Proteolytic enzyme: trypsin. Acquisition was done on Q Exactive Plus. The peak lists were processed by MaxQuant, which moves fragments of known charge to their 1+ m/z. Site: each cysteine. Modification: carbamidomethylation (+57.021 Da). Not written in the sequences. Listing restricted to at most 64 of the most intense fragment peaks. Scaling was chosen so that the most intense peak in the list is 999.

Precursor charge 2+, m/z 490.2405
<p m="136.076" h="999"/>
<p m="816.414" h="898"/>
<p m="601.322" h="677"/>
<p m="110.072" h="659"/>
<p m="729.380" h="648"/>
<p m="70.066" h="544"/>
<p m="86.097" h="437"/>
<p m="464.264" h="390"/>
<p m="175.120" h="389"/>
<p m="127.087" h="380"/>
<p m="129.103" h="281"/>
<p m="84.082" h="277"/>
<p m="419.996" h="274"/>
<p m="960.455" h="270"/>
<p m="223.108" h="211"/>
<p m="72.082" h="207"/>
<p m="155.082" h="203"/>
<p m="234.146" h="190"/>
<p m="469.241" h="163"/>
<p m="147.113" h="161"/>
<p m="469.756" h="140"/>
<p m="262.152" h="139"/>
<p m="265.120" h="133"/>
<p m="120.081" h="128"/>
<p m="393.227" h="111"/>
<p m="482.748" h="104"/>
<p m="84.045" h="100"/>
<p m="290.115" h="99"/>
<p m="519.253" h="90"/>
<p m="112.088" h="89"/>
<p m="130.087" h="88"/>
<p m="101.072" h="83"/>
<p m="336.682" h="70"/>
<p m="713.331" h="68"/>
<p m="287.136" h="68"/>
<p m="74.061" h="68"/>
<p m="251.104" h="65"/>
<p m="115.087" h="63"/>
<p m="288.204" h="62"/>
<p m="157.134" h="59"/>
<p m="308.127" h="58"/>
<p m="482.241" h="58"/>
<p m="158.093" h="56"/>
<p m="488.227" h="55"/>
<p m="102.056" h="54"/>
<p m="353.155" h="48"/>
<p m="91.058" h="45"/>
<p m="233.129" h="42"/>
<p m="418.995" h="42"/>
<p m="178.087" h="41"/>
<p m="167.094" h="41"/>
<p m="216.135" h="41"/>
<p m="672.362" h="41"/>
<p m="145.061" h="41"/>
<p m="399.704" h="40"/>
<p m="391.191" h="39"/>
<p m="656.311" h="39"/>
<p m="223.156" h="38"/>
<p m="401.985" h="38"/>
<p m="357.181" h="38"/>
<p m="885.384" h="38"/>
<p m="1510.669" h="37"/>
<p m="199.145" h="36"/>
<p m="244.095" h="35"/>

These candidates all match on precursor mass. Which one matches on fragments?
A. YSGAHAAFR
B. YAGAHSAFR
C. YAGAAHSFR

A, i.e. YSGAHAAFR. Matched ions (b and y): 10 for A, 3 for B and 2 for C.

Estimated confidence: very high, 99%
Fragment annotation:
ion	m/z
H immonium	110.07
R-NH3 immonium	112.09
F immonium	120.08
Y immonium	136.08
internal SG	145.06
y1-NH3	158.09
y1	175.12
a2	223.11
b2	251.10
b3-H2O	290.12
b3	308.13
y6(2+)	336.68
y3	393.23
y8-H2O(2+)	399.70
y4	464.26
y5	601.32
y6	672.36
y7	729.38
y8	816.41